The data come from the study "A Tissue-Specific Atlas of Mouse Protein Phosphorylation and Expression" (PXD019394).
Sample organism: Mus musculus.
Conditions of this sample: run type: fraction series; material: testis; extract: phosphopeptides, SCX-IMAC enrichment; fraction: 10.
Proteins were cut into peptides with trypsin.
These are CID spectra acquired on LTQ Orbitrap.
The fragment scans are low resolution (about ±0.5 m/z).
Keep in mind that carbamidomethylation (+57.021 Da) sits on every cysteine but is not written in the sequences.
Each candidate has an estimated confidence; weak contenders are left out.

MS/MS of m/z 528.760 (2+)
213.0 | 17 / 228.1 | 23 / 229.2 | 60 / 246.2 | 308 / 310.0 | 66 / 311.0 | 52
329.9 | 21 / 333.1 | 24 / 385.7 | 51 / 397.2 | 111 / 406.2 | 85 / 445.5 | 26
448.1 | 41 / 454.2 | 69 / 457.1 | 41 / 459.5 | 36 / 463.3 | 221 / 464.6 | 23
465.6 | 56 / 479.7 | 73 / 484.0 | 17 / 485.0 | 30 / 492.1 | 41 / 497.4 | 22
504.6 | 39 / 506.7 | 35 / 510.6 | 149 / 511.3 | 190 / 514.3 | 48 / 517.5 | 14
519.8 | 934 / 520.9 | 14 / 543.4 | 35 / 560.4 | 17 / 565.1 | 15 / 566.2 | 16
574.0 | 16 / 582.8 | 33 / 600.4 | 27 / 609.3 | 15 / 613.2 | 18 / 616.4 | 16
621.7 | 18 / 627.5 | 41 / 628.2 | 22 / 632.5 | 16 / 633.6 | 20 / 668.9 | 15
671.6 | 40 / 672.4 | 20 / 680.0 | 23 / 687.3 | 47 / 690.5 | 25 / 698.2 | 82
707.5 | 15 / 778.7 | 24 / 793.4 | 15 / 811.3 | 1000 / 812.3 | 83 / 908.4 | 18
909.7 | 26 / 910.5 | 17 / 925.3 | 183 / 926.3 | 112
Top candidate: HMTSGPSINI [0.99]
Chemical formula: C44H73N13O15S
Share of listed intensity explained: 66%
Bonds covered: 6 of 9
Protein match: RIKEN cDNA 1700020N01 gene (1700020N01Rik, Q8CF20)
Position in protein: 78-87
Precursor neutral mass: 1055.505 Da
Order not fixed by the main ion series: H1-T3, P6-S7
Peaks accounted for:
y2-H2O: 228.1
y2: 246.2
b8-H2O 2+: 397.2
b8 2+: 406.2
b4: 457.1
b9 2+: 463.3
prec-H2O 2+: 519.8
y5: 543.4
y6: 600.4
y7: 687.3
b7: 698.2
b8: 811.3
b8 M+1: 812.3
b9: 925.3
b9 M+1: 926.3